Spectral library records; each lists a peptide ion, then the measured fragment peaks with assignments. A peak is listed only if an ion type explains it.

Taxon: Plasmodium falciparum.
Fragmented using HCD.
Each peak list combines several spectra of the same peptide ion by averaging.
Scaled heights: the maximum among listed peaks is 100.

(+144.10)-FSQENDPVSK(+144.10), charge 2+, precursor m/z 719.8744
145.107 <5.5> [intact tag]
291.215 <14.4> [y1+]
292.177 <1.1> [b1+]
360.236 <2.0> [y2-H2O+]
378.247 <31.1> [y2+]
477.315 <3.7> [y3+]
479.273 <2.9> [a3+]
489.258 <2.6> [b3-H2O+]
507.268 <7.4> [b3+]
556.360 <3.2> [y4-H2O+]
574.368 <100.0> [y4+]
608.317 <2.4> [a4+]
636.311 <10.8> [b4+]
689.398 <3.2> [y5+]
710.867 <3.4> [p-H2O++]
711.363 <6.9> [p-NH3++]
750.354 <4.5> [b5+]
803.436 <4.1> [y6+]
847.368 <2.2> [b6-H2O+]
848.357 <4.0> [b6-NH3+]
865.381 <29.0> [b6+]
932.483 <2.7> [y7+]
1147.571 <1.2> [y9+]
Confidence: firm, 99%

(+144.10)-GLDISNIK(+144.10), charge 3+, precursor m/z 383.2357
145.107 <6.7> [intact tag]
202.082 <5.5> [int(SN)]
202.652 <5.0> [y2++]
291.214 <45.3> [y1+]
315.214 <5.9> [b2+]
404.298 <23.5> [y2+]
430.240 <100.0> [b3+]
501.315 <23.5> [y3-NH3+]
518.341 <18.7> [y3+]
543.326 <37.4> [b4+]
544.336 <3.1> [b4+ M+1]
588.347 <21.9> [y4-NH3+]
605.371 <8.7> [y4+]
612.347 <13.8> [b5-H2O+]
630.358 <10.3> [b5+]
726.388 <8.6> [b6-H2O+]
744.401 <19.9> [b6+]
Confidence: firm, 99%

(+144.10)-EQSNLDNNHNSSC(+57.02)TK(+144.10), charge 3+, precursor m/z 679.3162
110.072 <100.0> [immonium H]
145.109 <23.9> [intact tag]
184.072 <19.3> [int(SN-H2O)]
202.083 <14.9> [int(SN)]
229.094 <28.4> [int(NN)]
230.077 <14.2> [int(DN)]
246.159 <9.6> [a1+]
252.111 <17.1> [int(NH)]
274.153 <23.8> [b1+]
291.216 <84.5> [y1+]
392.264 <25.6> [y2+]
402.213 <12.5> [b2+]
552.295 <20.8> [y3+]
585.276 <19.3> [b4-H2O+]
598.778 <10.4> [b9++]
599.279 <12.1> [b9++ M+1]
603.289 <32.8> [b4+]
639.327 <33.3> [y4+]
647.286 <12.9> [b10-NH3++]
647.786 <15.3> [b10-NH3++ M+1]
655.796 <14.3> [b10++]
656.295 <16.6> [b10++ M+1]
673.317 <12.6> [p-H2O+++]
673.643 <36.9> [p-NH3+++]
716.375 <22.9> [b5+]
726.360 <58.7> [y5+]
774.355 <11.6> [y12++]
823.376 <11.8> [y6-NH3+]
831.400 <42.8> [b6+]
840.404 <57.0> [y6+]
945.449 <18.5> [b7+]
946.440 <10.7> [b7+ M+1]
977.458 <14.5> [y7+]
1042.461 <11.4> [b8-NH3+]
1059.484 <27.9> [b8+]
Confidence: firm, 99%

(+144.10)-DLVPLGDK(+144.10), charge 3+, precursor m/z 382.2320
145.061 <1.7> [int(GD-CO)]
145.109 <10.3> [intact tag]
173.057 <1.5> [int(GD)]
183.150 <14.6> [int(PL-CO)]
211.145 <3.4> [int(PL)]
260.137 <37.8> [b1+]
268.167 <1.5> [int(PLG)]
291.215 <73.3> [y1+]
337.206 <6.4> [y5++]
345.226 <11.5> [a2+]
373.221 <62.1> [b2+]
406.242 <9.0> [y2+]
444.295 <18.6> [a3+]
463.265 <68.1> [y3+]
472.290 <100.0> [b3+]
576.350 <15.3> [y4+]
673.403 <3.4> [y5+]
Confidence: firm, 99%